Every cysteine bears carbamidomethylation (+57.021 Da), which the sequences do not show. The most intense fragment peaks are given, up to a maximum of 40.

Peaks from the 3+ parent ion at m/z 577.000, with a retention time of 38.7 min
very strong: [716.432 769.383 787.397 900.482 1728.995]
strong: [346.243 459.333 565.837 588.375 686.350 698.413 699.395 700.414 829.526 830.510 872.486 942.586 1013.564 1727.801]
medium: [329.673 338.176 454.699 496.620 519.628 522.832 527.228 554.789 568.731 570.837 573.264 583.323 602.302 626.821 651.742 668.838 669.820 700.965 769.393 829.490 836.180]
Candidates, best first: {"ATERDITLIQELAKK": "99%"}
Modifications: none | Formula: C75H133N21O25 | Intensity explained: 65% | Order not shown by the fragments: T2-D5, A13-K15
Matched peaks:
1728.995  precursor
716.432  y6
900.482  b8
787.397  b7
769.383  b7-H2O
829.526  y7
686.350  b6
346.243  y3
872.486  a8
698.413  y6-H2O
588.375  y5
1013.564  b9
459.333  y4
829.490  y14^2
573.264  b5

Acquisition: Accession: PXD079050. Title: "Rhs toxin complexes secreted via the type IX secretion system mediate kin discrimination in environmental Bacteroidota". Taxon: Chryseobacterium nematophagum. Experimental condition: material: culture supernatant (secreted proteins); time: overnight culture; extract: TCA precipitation. The peptides result from digestion with trypsin. Instrument | timsTOF HT.